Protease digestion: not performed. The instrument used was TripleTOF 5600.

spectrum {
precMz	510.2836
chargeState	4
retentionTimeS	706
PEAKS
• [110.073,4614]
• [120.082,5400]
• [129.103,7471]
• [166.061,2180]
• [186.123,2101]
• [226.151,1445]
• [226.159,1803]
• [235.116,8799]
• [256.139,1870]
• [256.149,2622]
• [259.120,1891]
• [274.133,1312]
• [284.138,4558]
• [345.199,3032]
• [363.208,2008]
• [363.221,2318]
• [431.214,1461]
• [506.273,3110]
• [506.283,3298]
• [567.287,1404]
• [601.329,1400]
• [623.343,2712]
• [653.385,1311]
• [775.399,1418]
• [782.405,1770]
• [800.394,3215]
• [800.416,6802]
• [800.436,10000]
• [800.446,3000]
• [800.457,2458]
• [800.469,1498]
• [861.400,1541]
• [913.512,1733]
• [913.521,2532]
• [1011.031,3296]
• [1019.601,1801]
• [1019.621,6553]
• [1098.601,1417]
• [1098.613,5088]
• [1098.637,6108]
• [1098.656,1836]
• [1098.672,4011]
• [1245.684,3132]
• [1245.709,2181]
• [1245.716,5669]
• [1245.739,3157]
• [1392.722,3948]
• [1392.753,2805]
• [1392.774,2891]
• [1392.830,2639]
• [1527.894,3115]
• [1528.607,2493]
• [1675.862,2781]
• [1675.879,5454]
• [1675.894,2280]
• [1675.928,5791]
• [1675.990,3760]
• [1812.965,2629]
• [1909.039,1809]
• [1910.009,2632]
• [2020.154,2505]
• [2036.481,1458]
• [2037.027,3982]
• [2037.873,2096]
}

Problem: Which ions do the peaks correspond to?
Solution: 800.436 is y7, 913.512 is y8 +I, 1098.637 is y10 +GK, 1245.684 is y11 +F, 623.343 is y11^2, 1392.753 is y12 +F, 1675.894 is y14 +PW, 1812.965 is y15 +H, 1910.009 is y16 +P, 226.159 is b2 +KP, 363.208 is b3 +H, 782.405 is y7-H2O, 345.199 is b3-H2O, 775.399 is b6-H2O, 110.073 is imm. H, 120.082 is imm. F

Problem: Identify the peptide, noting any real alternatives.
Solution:
  KPHPWFFGKIPRAKAEE: very strong

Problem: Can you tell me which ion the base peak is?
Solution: The peak at m/z 800.436 is assigned to y7, which represents the last 7 residues (PRAKAEE), charge 1+.